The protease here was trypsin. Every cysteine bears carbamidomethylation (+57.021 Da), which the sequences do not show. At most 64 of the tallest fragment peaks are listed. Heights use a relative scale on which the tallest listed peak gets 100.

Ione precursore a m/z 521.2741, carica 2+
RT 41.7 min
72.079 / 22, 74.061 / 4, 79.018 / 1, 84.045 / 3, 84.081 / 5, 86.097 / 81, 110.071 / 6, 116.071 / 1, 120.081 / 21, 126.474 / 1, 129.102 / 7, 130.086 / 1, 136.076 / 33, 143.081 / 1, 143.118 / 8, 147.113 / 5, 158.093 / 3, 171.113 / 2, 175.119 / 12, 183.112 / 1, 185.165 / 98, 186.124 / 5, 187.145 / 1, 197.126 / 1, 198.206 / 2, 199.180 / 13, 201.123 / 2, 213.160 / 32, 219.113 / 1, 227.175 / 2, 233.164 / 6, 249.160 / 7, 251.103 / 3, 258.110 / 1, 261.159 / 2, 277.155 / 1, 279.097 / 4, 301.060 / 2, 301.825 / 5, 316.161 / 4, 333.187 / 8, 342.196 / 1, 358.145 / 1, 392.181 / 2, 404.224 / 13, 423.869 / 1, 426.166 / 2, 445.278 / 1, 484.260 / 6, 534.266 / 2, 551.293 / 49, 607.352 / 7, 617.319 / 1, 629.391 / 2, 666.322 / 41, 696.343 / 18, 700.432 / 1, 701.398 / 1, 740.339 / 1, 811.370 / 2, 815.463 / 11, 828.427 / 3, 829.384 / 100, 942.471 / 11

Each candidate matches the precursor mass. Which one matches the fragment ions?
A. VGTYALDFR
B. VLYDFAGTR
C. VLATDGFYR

Option B: VLYDFAGTR. Match counts for b and y ions: 2 for A, 8 for B and 4 for C.

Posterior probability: 0.99
Fragment annotation:
- imm(T), 74.061
- imm(L/I), 86.097
- imm(F), 120.081
- imm(Y), 136.076
- y1-NH3+, 158.093
- y1+, 175.119
- a2+, 185.165
- b2+, 213.160
- int. FA, 219.113
- int. LY-CO, 249.160
- int. YD-CO, 251.103
- int. LY, 277.155
- int. YD, 279.097
- y3-NH3+, 316.161
- y3+, 333.187
- int. LYD, 392.181
- y4+, 404.224
- int. YDF, 426.166
- y5-NH3+, 534.266
- y5+, 551.293
- y6+, 666.322
- y7-H2O+, 811.370
- y7+, 829.384
- y8+, 942.471